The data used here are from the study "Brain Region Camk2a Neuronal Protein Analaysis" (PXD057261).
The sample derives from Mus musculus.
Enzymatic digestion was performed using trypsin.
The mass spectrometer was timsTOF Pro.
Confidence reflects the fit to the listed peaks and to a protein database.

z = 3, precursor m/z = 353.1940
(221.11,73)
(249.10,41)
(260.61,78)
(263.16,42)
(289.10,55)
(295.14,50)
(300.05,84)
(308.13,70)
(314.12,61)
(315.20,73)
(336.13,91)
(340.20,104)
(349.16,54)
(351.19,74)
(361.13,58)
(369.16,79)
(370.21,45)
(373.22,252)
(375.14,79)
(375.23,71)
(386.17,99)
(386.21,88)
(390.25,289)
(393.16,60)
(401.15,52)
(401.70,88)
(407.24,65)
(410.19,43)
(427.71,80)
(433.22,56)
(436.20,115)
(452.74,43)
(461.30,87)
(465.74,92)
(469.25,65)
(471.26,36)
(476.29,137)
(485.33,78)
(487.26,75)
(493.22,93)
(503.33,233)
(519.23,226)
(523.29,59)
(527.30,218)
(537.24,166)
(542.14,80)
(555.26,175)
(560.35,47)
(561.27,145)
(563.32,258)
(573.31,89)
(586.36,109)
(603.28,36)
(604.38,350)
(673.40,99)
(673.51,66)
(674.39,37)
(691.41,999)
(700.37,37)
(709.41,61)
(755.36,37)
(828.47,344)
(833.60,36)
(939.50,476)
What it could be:
* TQHSTLSRK, probability 99%
Order not fixed by the main ion series: T1-Q2, R8-K9
Peak assignments: y3 +SRK 390.25, y4 +L 503.33, y5 +T 604.38, y6 +S 691.41, y7 +H 828.47, b5 555.26, b7 +LS 755.36, y3-NH3 373.22, y4-H2O 485.33, y5-H2O 586.36, y6-H2O 673.40, y6-NH3 674.39, y8-NH3 939.50, b3-H2O 349.16, b4-H2O 436.20, b5-H2O 537.24